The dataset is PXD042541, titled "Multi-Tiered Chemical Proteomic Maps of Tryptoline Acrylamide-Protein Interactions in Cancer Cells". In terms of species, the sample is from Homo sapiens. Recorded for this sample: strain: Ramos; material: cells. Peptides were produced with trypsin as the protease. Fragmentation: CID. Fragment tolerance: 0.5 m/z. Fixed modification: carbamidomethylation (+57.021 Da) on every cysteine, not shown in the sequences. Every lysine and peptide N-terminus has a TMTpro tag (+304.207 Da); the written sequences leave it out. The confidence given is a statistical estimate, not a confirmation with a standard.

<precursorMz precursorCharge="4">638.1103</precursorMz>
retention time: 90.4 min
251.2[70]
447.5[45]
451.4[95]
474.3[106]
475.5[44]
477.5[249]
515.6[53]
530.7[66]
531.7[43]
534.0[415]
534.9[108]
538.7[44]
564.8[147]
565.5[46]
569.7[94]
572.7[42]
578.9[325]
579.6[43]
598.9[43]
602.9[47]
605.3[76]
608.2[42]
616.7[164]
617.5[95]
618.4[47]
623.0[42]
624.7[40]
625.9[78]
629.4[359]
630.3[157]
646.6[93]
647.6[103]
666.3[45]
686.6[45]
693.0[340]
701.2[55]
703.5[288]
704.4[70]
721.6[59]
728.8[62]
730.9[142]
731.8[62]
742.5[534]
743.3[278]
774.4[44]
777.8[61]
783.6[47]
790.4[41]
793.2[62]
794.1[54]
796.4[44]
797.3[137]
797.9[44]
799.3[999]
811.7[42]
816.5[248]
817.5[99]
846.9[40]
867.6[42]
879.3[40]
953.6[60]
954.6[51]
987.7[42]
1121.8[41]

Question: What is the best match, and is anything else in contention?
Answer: KEYVEPELHINDLWR
Confidence: 99%

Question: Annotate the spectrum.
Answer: b8++ 799.3, b7++ 742.5, y8++ 534.0, b5++ 629.4, b12+++ 693.0, b9+++ 578.9, y5 703.5, y7++ 477.5, y6 816.5, b10+++ 616.7, b4++ 564.8, b13+++ 730.9, y3 474.3, y6 13C 817.5, y5 13C 704.4, y7 953.6, y3 13C 475.5, b9++ 867.6

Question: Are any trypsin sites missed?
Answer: The enzyme failed to cut after K1, giving a count of 1.

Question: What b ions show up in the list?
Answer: b4, b5, b7, b8, b9, b10, b12 and b13.

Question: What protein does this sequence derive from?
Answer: Transcription elongation factor SPT6 (SUPT6H, Q7KZ85), residues 381 to 395.

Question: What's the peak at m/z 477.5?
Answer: m/z 477.5: y7++, the last 7 residues (HINDLWR), charge 2+.